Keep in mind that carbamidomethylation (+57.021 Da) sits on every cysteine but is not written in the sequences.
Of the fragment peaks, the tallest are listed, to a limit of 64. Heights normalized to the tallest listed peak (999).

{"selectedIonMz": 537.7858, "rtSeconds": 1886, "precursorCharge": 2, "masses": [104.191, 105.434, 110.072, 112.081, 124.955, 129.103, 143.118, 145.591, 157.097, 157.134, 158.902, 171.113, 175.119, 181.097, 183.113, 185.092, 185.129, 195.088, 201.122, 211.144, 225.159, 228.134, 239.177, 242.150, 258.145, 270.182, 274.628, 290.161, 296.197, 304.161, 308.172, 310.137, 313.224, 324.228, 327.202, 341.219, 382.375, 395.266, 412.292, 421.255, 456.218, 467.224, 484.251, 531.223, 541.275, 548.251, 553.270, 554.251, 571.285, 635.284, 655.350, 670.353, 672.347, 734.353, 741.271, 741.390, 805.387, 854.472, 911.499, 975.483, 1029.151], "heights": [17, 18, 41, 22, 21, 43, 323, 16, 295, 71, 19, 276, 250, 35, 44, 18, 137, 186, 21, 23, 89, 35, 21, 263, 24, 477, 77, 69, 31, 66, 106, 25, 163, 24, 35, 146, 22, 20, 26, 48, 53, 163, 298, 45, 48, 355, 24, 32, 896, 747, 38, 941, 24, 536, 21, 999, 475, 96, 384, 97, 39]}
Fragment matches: 175.119 -> y1 +R | 304.161 -> y2 +E | 805.387 -> y7 | 157.097 -> b2 +VG | 270.182 -> b3 +L | 129.103 -> a2
Potential peptides:
1. VGLSVSPMER | almost certain
Modified residues: none; Chemical formula: C45H79N13O15S; Mass error: +2.9 ppm; Explained intensity: 16%; Bonds covered: 4 of 9; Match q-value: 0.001; Protein match: Major outer sheath protein (TPE_2758, S5ZXI9); Protein positions: 492-501; Neutral mass: 1073.557 Da

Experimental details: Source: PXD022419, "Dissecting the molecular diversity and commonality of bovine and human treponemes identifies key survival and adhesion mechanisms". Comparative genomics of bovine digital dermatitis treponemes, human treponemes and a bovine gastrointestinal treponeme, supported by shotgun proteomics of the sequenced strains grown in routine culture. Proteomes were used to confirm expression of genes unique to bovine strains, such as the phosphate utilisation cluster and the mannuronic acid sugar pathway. Experimental condition: organism: Treponema pedis; material: cell pellet. Peptides were produced with trypsin as the protease. Run on Q Exactive.